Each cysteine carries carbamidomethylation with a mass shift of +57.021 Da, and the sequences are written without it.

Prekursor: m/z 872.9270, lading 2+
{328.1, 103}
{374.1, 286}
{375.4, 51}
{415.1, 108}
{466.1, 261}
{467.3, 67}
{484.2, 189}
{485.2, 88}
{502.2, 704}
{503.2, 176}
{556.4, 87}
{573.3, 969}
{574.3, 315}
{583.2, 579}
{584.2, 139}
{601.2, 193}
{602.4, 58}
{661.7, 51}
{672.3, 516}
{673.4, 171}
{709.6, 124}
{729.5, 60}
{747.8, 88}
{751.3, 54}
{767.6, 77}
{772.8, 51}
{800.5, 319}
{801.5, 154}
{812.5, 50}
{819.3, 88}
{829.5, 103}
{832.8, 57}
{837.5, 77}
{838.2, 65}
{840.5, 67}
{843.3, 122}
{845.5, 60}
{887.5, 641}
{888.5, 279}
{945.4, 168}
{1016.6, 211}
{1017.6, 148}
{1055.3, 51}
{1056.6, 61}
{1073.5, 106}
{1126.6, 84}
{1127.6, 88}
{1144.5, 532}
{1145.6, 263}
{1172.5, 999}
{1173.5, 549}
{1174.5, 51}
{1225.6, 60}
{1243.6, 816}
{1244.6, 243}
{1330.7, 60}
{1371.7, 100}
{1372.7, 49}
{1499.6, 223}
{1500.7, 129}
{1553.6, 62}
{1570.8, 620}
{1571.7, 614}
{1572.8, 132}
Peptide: [Formyl]-DALSSVQESQVAQQAR (85%)
Elemental formula: C70H117N23O29; Monoisotopic mass: 1743.8388 Da; Error: +0.4 ppm; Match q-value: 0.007; From protein: Apolipoprotein C-III (APOC3, P02656); Position in protein: 45-60; Organism: Homo sapiens; Order taken from the database: D1-L3, S5-V6, A12-Q13
Annotated peaks:
b11 1172.5
y5 573.3
y11 or b12 1243.6
y4 or b5 502.2
y8 887.5
b15 1570.8
b15 M+1 1571.7
b6-H2O 583.2
b11 M+1 1173.5
y10 1144.5
y6 672.3
y7 800.5
y5 M+1 574.3
y3 374.1
y8 M+1 888.5
y10 M+1 1145.6
b14 1499.6
y9 1016.6
b6 601.2
b5-H2O or y4-H2O 484.2
y6 M+1 673.4
b9 945.4
y9 M+1 1017.6
b6-H2O M+1 584.2
b14 M+1 1500.7
y13^2 709.6
b4 415.1
b10 1073.5
b3 328.1
b13 1371.7
y10-NH3 1127.6
y10-H2O 1126.6
b15-NH3 1553.6
b10-NH3 1056.6
b7 729.5
y12 1330.7
b13 M+1 1372.7

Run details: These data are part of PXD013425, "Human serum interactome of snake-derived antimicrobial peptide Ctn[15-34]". In terms of species, the sample is from Homo sapiens. Sample conditions: material: serum; extract: affinity purification. Digestion: trypsin. Recorded with CID fragmentation (instrument: LTQ Orbitrap Velos). The fragment scans are low resolution (about ±0.5 m/z).